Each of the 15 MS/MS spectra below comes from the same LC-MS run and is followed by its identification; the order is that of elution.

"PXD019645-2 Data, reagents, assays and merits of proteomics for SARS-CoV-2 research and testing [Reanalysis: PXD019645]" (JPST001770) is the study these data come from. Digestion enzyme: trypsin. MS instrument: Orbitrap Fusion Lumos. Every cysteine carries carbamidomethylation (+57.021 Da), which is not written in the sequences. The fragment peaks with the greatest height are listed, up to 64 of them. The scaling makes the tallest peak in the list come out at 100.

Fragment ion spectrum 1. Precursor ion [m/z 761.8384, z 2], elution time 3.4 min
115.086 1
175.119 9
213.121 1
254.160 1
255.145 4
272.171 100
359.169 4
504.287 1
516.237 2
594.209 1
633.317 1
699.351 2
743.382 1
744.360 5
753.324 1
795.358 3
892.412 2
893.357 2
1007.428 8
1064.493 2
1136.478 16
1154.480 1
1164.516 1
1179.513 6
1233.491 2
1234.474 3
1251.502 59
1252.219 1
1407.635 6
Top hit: DSRPMAHPDEDPR - 99%
Molecular formula: C61H95N21O23S
Share of listed intensity explained: 89%
Order not shown by the fragments: S2-R3, P4-H7
Peak assignments:
175.12 → y1
254.16 → y2-H2O
255.15 → y2-NH3
272.17 → y2
359.17 → b3
516.24 → y4
753.32 → p-NH3^2
795.36 → b7
892.41 → b8
1007.43 → b9
1136.48 → b10
1164.52 → y10
1233.49 → b11-H2O
1234.47 → b11-NH3
1251.50 → b11
1407.64 → y12

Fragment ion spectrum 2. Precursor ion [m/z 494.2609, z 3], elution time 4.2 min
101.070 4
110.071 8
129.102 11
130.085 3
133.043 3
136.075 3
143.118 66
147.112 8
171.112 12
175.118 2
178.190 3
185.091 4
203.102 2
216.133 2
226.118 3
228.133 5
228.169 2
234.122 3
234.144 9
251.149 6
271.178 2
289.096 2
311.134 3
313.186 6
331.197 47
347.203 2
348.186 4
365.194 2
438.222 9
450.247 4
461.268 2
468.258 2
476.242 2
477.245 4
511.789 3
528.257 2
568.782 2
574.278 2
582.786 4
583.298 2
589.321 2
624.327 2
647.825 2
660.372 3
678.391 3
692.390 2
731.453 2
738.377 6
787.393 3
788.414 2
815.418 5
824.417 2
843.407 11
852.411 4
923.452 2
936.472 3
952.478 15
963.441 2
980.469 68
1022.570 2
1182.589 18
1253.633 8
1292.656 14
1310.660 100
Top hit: GLGACTSRPIHPSK - 99%
Molecular formula: C62H105N21O19S
Share of listed intensity explained: 61%
Order not shown by the fragments: G1-L2, A4-C5, S7-R8, P9-I10
Peak assignments:
110.07 → imm. H
129.10 → y1-H2O
130.09 → y1-NH3
133.04 → imm. C(cam)
143.12 → a2
147.11 → y1
171.11 → b2
185.09 → internal PS
216.13 → y2-H2O
226.12 → y4-NH3^2
228.13 → b3
234.14 → y2
251.15 → internal IH
289.10 → internal GAC
313.19 → y3-H2O
331.20 → y3
450.25 → y4-H2O
461.27 → y8^2
468.26 → y4
511.79 → y9^2
678.39 → y6
1022.57 → y9
1253.63 → y11
1292.66 → y12-H2O
1310.66 → y12

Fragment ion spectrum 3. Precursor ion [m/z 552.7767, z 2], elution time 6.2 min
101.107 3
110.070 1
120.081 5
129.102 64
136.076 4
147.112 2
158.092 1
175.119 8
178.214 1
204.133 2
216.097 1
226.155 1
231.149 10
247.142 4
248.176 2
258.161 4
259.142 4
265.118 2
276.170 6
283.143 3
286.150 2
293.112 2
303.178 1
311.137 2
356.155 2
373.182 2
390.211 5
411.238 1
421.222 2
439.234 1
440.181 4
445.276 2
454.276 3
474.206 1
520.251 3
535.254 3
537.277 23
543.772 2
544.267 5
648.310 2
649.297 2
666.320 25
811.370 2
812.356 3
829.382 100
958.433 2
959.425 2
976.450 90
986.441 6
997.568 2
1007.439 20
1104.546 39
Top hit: KFYEFSQR - 99%
Molecular formula: C52H73N13O14
Share of listed intensity explained: 75%
Order not shown by the fragments: none
Peak assignments:
101.11 → a1
120.08 → imm. F
136.08 → imm. Y
158.09 → y1-NH3
175.12 → y1
216.10 → internal SQ
248.18 → a2
258.16 → b2-H2O
259.14 → b2-NH3
265.12 → internal YE-CO
276.17 → b2
283.14 → internal FY-CO
286.15 → y2-NH3
293.11 → internal YE
303.18 → y2
311.14 → internal FY
373.18 → y3-NH3
390.21 → y3
411.24 → a3
421.22 → b3-H2O
439.23 → b3
440.18 → internal FYE
520.25 → y4-NH3
537.28 → y4
543.77 → p-H2O^2
544.27 → p-NH3^2
648.31 → y5-H2O
649.30 → y5-NH3
666.32 → y5
811.37 → y6-H2O
812.36 → y6-NH3
829.38 → y6
958.43 → y7-H2O
959.43 → y7-NH3
976.45 → y7
1104.55 → p

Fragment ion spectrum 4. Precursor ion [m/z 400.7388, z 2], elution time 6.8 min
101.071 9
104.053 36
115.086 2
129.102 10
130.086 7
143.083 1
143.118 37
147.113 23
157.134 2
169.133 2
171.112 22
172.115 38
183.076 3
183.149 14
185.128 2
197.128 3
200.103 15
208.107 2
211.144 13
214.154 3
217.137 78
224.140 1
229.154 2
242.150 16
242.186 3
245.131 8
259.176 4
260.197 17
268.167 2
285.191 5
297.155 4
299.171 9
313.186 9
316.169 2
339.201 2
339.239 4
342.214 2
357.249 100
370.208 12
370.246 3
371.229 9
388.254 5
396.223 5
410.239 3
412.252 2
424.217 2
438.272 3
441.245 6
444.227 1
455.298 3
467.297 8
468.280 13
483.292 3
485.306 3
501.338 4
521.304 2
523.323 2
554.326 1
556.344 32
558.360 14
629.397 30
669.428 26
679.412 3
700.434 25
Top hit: MLAQPLK - 99%
Molecular formula: C36H65N9O9S
Share of listed intensity explained: 61%
Order not shown by the fragments: none
Peak assignments:
101.07 → imm. Q
104.05 → imm. M
129.10 → y1-H2O
130.09 → y1-NH3
147.11 → y1
157.13 → internal LA-CO
183.15 → internal PL-CO
185.13 → internal LA
200.10 → internal AQ
211.14 → internal PL
217.14 → a2
242.19 → y2-H2O
245.13 → b2
260.20 → y2
297.16 → internal AQP
313.19 → internal LAQ
316.17 → b3
339.20 → internal QPL
339.24 → y3-H2O
357.25 → y3
410.24 → internal LAQP
444.23 → b4
467.30 → y4-H2O
468.28 → y4-NH3
485.31 → y4
556.34 → y5
669.43 → y6

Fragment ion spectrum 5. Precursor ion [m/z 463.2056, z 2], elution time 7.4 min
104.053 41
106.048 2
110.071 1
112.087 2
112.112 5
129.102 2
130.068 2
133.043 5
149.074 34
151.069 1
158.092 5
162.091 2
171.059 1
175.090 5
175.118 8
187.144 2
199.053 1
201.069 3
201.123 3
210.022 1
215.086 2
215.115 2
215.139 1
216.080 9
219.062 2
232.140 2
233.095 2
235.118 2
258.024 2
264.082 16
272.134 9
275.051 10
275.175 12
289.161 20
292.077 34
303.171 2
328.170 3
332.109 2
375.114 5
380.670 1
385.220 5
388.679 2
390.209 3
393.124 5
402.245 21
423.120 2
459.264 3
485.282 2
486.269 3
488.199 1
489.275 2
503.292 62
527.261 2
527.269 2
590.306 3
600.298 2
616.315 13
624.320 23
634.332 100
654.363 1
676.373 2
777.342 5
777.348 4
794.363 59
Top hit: MCMTLGGR - 99%
Molecular formula: C35H64N12O11S3
Share of listed intensity explained: 71%
Order not shown by the fragments: none
Peak assignments:
104.05 → imm. M
112.09 → imm. R-NH3
133.04 → imm. C(cam)
158.09 → y1-NH3
175.12 → y1
187.14 → internal TL-CO
215.09 → internal MT-H2O
215.12 → y2-NH3
215.14 → internal TL
232.14 → y2
233.10 → internal MT
264.08 → a2
272.13 → y3-NH3
289.16 → y3
292.08 → b2
375.11 → internal CMT-H2O
385.22 → y4-NH3
388.68 → y7-H2O^2
393.12 → internal CMT
402.25 → y4
423.12 → b3
485.28 → y5-H2O
486.27 → y5-NH3
503.29 → y5
634.33 → y6
777.34 → y7-NH3
794.36 → y7

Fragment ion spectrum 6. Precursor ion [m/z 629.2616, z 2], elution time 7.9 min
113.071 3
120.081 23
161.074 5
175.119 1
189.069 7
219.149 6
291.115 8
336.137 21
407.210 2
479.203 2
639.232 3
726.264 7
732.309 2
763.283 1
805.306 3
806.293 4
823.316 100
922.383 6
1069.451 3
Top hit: GMFVPSCSGCR - 99%
Molecular formula: C50H80N16O16S3
Share of listed intensity explained: 90%
Order not shown by the fragments: G1-M2, S8-C10
Peak assignments:
120.08 → imm. F
161.07 → a2
175.12 → y1
189.07 → b2
336.14 → b3
479.20 → y4
639.23 → y5
726.26 → y6
805.31 → y7-H2O
806.29 → y7-NH3
823.32 → y7
922.38 → y8
1069.45 → y9

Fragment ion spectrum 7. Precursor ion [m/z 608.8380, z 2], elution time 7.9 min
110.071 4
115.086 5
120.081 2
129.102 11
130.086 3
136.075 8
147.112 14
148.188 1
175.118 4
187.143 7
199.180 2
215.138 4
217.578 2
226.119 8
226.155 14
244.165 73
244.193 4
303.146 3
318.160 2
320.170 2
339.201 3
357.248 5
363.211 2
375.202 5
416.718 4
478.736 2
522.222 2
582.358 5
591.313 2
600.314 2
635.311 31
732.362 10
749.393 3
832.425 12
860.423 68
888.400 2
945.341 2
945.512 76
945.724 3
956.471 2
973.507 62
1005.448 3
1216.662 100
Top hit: YRDSLPQLPK - 99%
Molecular formula: C55H89N15O16
Share of listed intensity explained: 89%
Order not shown by the fragments: Y1-R2, D3-S4
Peak assignments:
129.10 → y1-H2O
130.09 → y1-NH3
136.08 → imm. Y
147.11 → y1
226.12 → internal PQ
226.16 → y2-H2O
244.17 → y2
303.15 → b2-NH3
318.16 → b5^2
320.17 → b2
339.20 → internal LPQ
357.25 → y3
522.22 → b4
582.36 → y5
600.31 → p-NH3^2
635.31 → b5
732.36 → b6
832.43 → a7
860.42 → b7
945.51 → a8
956.47 → b8-NH3
973.51 → b8
1216.66 → p

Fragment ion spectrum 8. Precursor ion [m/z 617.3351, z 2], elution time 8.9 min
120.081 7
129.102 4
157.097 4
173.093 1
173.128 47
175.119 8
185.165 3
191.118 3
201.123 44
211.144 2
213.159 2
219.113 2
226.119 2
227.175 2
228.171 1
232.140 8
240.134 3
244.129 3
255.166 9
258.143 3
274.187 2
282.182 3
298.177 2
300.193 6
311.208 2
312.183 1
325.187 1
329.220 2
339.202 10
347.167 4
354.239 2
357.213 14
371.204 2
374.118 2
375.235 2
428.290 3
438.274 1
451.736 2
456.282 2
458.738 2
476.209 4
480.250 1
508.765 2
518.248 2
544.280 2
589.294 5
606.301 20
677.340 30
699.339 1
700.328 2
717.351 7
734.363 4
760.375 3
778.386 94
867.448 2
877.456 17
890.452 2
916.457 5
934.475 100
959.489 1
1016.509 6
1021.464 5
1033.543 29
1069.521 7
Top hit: SLVGVTAACTVR - 99%
Molecular formula: C51H92N16O17S
Share of listed intensity explained: 81%
Order not shown by the fragments: S1-L2, A8-C9
Peak assignments:
129.10 → internal VG-CO
157.10 → internal VG
173.09 → internal TA
173.13 → a2
175.12 → y1
185.17 → internal LV-CO
201.12 → b2
213.16 → internal LV
226.12 → internal TAA-H2O
240.13 → internal GVT-H2O
244.13 → internal TAA
258.14 → internal GVT
274.19 → y2
282.18 → b3-H2O
300.19 → b3
329.22 → a4
339.20 → b4-H2O
357.21 → b4
375.24 → y3
428.29 → a5
438.27 → b5-H2O
456.28 → b5
458.74 → y9-H2O^2
508.77 → y10-NH3^2
606.30 → y5
677.34 → y6
760.38 → y7-H2O
778.39 → y7
877.46 → y8
934.48 → y9
1033.54 → y10

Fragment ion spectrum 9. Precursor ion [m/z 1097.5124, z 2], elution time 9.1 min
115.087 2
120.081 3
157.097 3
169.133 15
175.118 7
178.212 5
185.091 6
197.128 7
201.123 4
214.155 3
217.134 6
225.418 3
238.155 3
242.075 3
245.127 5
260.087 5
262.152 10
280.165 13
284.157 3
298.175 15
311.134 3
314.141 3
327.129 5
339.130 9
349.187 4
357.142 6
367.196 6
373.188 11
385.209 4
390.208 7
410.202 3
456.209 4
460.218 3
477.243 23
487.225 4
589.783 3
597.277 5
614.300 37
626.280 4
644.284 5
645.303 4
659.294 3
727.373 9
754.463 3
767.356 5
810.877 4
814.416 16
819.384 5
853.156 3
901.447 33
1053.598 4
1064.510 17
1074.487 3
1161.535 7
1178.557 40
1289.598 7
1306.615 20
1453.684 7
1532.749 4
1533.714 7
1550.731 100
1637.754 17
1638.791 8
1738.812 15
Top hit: GDSPVTSPFQNYSSIHSQSR - 99%
Molecular formula: C93H140N28O34
Share of listed intensity explained: 87%
Order not shown by the fragments: G1-S3
Peak assignments:
120.08 → imm. F
157.10 → internal SP-CO
169.13 → internal PV-CO
175.12 → y1
185.09 → internal SP
197.13 → internal PV
201.12 → internal VT
242.08 → b3-H2O
245.13 → y2-NH3
260.09 → b3
262.15 → y2
280.17 → internal PVT-H2O
298.18 → internal PVT
339.13 → b4-H2O
357.14 → b4
373.19 → y3-NH3
385.21 → internal SPVT
390.21 → y3
456.21 → b5
460.22 → y4-NH3
477.24 → y4
589.78 → y10^2
597.28 → y5-NH3
614.30 → y5
626.28 → b7-H2O
644.28 → b7
645.30 → y11-NH3^2
727.37 → y6
767.36 → y13-NH3^2
810.88 → y14-NH3^2
814.42 → y7
819.38 → y14^2
901.45 → y8
1064.51 → y9
1161.54 → y10-NH3
1178.56 → y10
1289.60 → y11-NH3
1306.62 → y11
1453.68 → y12
1533.71 → y13-NH3
1550.73 → y13
1637.75 → y14
1738.81 → y15

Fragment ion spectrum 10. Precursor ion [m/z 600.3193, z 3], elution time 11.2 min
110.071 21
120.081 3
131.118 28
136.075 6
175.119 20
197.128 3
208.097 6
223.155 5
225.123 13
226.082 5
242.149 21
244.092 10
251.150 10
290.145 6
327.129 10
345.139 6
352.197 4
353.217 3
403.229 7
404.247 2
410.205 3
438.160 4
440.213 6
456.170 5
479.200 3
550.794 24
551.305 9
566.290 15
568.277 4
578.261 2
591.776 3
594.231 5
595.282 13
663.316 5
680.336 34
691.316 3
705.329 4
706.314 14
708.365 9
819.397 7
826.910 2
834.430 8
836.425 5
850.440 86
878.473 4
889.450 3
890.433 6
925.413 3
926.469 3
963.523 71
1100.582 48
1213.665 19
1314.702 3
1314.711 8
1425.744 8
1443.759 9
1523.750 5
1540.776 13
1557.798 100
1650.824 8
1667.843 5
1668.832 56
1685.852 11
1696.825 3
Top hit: LQNETLHLAVNYIDR - 99%
Molecular formula: C79H127N23O25
Share of listed intensity explained: 81%
Order not shown by the fragments: A9-V10
Peak assignments:
110.07 → imm. H
136.08 → imm. Y
175.12 → y1
223.16 → internal LH-CO
225.12 → b2-NH3
226.08 → internal NE-H2O
242.15 → b2
244.09 → internal NE
251.15 → internal LH
290.15 → y2
327.13 → internal NET-H2O
345.14 → internal NET
352.20 → internal TLH
403.23 → y3
410.21 → b7-NH3^2
550.79 → y9^2
551.31 → b10-H2O^2
566.29 → y4
568.28 → b5-H2O
680.34 → y5
819.40 → b7-NH3
834.43 → y14-H2O^2
836.43 → b7
850.44 → y7
963.52 → y8
1100.58 → y9
1213.67 → y10
1314.71 → y11
1425.74 → y12-H2O
1443.76 → y12
1540.78 → y13-NH3
1557.80 → y13
1667.84 → y14-H2O
1668.83 → y14-NH3
1685.85 → y14

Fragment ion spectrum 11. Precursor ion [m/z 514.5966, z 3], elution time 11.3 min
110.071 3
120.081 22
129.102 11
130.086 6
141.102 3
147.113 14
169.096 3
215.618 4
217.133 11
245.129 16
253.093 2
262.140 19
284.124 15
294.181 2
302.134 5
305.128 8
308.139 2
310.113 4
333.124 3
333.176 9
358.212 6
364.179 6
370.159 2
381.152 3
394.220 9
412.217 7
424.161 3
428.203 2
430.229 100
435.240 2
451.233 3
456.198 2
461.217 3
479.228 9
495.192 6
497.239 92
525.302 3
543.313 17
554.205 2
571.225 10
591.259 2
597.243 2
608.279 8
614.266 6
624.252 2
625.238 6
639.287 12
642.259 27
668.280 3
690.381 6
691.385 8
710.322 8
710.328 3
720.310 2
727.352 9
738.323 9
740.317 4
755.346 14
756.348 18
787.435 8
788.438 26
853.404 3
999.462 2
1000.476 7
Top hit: FNGHDALPFIPADK - 99%
Molecular formula: C72H104N18O20
Share of listed intensity explained: 60%
Order not shown by the fragments: F1-H4
Peak assignments:
110.07 → imm. H
120.08 → imm. F
129.10 → y1-H2O
130.09 → y1-NH3
141.10 → internal PA-CO
147.11 → y1
169.10 → internal PA
215.62 → y4^2
217.13 → internal PF-CO
245.13 → internal PF
253.09 → internal HD
262.14 → y2
284.12 → internal PAD
310.11 → internal GHD
333.18 → y3
358.21 → internal LPF
381.15 → internal GHDA
394.22 → y7^2
412.22 → y4-H2O
428.20 → a4
430.23 → y4
456.20 → b4
525.30 → y5-H2O
543.31 → y5
571.23 → b5
614.27 → a6
624.25 → b6-H2O
625.24 → b6-NH3
642.26 → b6
690.38 → y6
727.35 → a7
738.32 → b7-NH3
755.35 → b7
787.44 → y7
999.46 → b9

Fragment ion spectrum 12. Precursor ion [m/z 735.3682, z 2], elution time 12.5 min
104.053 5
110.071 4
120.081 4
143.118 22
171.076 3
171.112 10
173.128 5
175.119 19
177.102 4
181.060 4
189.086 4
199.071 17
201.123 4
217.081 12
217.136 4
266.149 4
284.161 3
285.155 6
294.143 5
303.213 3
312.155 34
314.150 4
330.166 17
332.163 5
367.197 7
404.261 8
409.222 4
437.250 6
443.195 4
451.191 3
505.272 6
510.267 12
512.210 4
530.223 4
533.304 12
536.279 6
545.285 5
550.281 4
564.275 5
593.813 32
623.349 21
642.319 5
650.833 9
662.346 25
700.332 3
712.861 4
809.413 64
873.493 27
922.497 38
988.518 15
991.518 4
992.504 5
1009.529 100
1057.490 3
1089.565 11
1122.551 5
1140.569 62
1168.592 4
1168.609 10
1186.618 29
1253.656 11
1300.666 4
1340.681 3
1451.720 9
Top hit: ESLMSLFEETKR - 99%
Molecular formula: C63H104N16O22S
Share of listed intensity explained: 61%
Order not shown by the fragments: none
Peak assignments:
104.05 → imm. M
120.08 → imm. F
173.13 → internal SL-CO
175.12 → y1
189.09 → a2
199.07 → b2-H2O
201.12 → internal SL
217.08 → b2
303.21 → y2
312.16 → b3-H2O
314.15 → internal SLM-H2O
330.17 → b3
332.16 → internal SLM
404.26 → y3
443.20 → b4-H2O
505.27 → y8^2
530.22 → b5-H2O
533.30 → y4
662.35 → y5
809.41 → y6
922.50 → y7
991.52 → y8-H2O
992.50 → y8-NH3
1009.53 → y8
1122.55 → y9-H2O
1140.57 → y9
1253.66 → y10
1340.68 → y11

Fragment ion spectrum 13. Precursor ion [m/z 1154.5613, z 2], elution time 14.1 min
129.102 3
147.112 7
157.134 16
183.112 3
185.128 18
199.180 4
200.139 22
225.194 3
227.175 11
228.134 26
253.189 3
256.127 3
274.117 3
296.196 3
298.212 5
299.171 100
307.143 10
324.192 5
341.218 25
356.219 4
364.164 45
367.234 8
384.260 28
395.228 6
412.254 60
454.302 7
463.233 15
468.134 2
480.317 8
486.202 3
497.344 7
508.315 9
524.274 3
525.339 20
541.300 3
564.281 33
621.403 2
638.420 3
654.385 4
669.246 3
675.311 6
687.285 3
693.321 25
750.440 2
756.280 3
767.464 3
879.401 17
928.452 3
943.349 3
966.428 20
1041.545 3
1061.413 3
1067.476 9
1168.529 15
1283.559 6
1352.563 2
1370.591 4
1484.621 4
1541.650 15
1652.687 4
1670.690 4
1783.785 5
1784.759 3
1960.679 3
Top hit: AINILLEGNSDTTSWETVGCK - 99%
Molecular formula: C98H158N26O36S
Share of listed intensity explained: 89%
Order not shown by the fragments: A1-I2
Peak assignments:
129.10 → y1-H2O
147.11 → y1
157.13 → a2
185.13 → b2
199.18 → internal IL-CO
200.14 → internal IN-CO
227.18 → internal IL
228.13 → internal IN
274.12 → internal SW
299.17 → b3
307.14 → y2
341.22 → internal INI
356.22 → internal LLE
364.16 → y3
384.26 → a4
395.23 → b4-NH3
412.25 → b4
454.30 → internal INIL
463.23 → y4
497.34 → a5
508.32 → b5-NH3
525.34 → b5
564.28 → y5
621.40 → b6-NH3
638.42 → b6
675.31 → y6-H2O
693.32 → y6
750.44 → b7-NH3
767.46 → b7
879.40 → y7
966.43 → y8
1067.48 → y9
1168.53 → y10
1283.56 → y11
1352.56 → y12-H2O
1370.59 → y12
1484.62 → y13
1541.65 → y14
1652.69 → y15-H2O
1670.69 → y15
1783.79 → y16

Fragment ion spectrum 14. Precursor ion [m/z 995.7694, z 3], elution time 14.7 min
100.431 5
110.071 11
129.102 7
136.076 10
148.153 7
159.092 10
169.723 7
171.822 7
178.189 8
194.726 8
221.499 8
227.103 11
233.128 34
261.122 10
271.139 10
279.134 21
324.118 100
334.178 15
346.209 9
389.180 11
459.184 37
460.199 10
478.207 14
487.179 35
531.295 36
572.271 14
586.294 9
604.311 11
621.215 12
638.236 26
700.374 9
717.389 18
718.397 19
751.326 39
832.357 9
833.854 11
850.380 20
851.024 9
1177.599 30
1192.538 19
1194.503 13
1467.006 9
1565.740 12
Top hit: [-17.0265]-QDPYIASMEHHTDWVNDIVLCCNGK - 90%
Molecular formula: C128H189N35O42S3
Share of listed intensity explained: 54%
Order not shown by the fragments: Q1-P3, I5-V15, N16-I18, C22-K25
Peak assignments:
110.07 → imm. H
129.10 → y1-H2O
136.08 → imm. Y
159.09 → imm. W
233.13 → internal PY-CO
261.12 → internal PY
324.12 → b3
459.18 → a4
460.20 → y4-H2O
478.21 → y4
487.18 → b4
621.22 → y5-NH3
638.24 → y5
751.33 → y6
850.38 → y7
1192.54 → y10

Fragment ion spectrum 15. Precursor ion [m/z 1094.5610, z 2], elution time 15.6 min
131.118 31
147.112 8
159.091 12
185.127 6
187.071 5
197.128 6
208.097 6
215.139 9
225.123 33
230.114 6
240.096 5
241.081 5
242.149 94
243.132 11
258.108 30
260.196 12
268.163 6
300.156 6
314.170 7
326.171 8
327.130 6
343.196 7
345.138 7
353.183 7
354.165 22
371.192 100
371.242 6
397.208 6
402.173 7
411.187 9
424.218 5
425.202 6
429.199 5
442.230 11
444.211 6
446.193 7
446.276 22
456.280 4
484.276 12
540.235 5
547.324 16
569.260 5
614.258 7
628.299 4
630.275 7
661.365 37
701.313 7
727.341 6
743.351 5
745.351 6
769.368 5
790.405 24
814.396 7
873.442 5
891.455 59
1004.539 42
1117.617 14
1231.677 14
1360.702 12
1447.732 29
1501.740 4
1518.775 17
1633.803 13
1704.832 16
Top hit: LQELADASENLLTENTWLK - 99%
Molecular formula: C96H154N24O34
Share of listed intensity explained: 82%
Order not shown by the fragments: L1-Q2
Peak assignments:
147.11 → y1
159.09 → imm. W
185.13 → internal LA
187.07 → internal AD
197.13 → internal LT-H2O
215.14 → internal LT
225.12 → b2-NH3
230.11 → internal QE-CO
240.10 → internal QE-H2O
242.15 → b2
243.13 → internal EL
258.11 → internal QE
260.20 → y2
300.16 → internal LAD
314.17 → internal ELA
327.13 → internal TEN-H2O
343.20 → a3
345.14 → internal TEN
353.18 → b3-H2O
354.17 → b3-NH3
371.19 → b3
429.20 → internal ELAD
442.23 → internal QELA
444.21 → internal SENL
446.28 → y3
456.28 → a4
484.28 → b4
547.32 → y4
661.37 → y5
790.41 → y6
873.44 → y7-H2O
891.46 → y7
1004.54 → y8
1117.62 → y9
1231.68 → y10
1360.70 → y11
1447.73 → y12
1501.74 → y13-NH3
1518.78 → y13
1633.80 → y14
1704.83 → y15